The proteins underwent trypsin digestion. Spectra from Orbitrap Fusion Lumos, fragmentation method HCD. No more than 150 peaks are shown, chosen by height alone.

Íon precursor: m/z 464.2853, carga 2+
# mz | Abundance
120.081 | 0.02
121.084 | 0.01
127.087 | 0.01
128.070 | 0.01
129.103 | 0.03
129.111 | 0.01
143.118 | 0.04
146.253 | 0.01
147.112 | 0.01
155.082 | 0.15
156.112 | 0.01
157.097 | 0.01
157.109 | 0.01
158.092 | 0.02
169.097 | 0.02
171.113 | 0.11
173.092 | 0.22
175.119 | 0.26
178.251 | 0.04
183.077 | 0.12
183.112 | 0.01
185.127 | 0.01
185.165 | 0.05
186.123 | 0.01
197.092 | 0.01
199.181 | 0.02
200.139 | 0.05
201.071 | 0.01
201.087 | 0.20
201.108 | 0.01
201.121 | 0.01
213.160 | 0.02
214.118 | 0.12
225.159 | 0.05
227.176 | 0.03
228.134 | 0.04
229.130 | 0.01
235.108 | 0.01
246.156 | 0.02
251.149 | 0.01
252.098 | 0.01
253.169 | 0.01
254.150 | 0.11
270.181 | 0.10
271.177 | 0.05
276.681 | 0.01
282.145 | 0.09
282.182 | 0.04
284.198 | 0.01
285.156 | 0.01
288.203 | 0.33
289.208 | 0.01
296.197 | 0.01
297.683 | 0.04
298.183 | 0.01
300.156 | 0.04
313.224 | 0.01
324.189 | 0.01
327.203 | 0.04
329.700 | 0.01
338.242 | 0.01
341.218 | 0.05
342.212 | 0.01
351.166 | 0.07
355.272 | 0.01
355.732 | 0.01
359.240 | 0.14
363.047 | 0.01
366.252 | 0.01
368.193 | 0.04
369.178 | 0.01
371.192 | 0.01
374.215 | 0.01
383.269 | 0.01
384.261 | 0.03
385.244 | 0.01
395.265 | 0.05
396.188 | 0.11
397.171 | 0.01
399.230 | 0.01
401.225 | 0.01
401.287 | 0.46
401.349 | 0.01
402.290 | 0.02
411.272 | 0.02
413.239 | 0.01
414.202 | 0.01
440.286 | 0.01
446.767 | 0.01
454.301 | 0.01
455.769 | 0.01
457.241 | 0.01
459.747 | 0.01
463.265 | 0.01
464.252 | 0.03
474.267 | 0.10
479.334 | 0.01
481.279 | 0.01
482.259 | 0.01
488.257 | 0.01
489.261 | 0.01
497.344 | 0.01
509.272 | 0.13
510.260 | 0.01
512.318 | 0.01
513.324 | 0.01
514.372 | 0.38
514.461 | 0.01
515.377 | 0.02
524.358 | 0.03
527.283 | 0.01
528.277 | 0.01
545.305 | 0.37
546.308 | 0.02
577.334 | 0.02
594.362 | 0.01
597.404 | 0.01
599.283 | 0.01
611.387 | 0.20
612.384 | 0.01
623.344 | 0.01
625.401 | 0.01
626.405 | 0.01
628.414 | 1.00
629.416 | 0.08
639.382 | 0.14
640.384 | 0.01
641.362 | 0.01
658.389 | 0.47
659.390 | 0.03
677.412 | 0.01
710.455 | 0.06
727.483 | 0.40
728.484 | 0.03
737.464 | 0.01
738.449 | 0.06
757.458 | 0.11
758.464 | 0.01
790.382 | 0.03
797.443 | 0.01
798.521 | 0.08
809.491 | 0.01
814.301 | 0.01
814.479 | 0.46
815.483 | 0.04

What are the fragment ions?
m/z 143.12: a2
m/z 157.11: y1-H2O
m/z 158.09: y1-NH3
m/z 171.11: b2
m/z 175.12: y1
m/z 229.13: y2-NH3
m/z 246.16: y2
m/z 270.18: b3
m/z 284.20: int VLA
m/z 329.70: y6++
m/z 341.22: int GVLA
m/z 342.21: y3-NH3
m/z 355.27: a4
m/z 359.24: y3
m/z 371.19: int ADIA
m/z 383.27: b4
m/z 399.23: y8-NH3++
m/z 413.24: int LADI
m/z 454.30: b5
m/z 455.77: prec-NH3++
m/z 457.24: y4-NH3
m/z 474.27: y4
m/z 528.28: y5-NH3
m/z 545.31: y5
m/z 546.31: y5 isotope
m/z 641.36: y6-NH3
m/z 658.39: y6
m/z 659.39: y6 isotope
m/z 757.46: y7
m/z 758.46: y7 isotope
m/z 814.48: y8
m/z 815.48: y8 isotope

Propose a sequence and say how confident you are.
IGVLADIAR, probability 99%
Further peaks fit a co-eluting peptide: EAVNLLLR (2+, m/z 464.28): b2 201.09, y2 288.20, b3 300.16, y3 401.29, b4 414.20, y4 514.37, b5 527.28, y5 628.41, y6 727.48, y7 798.52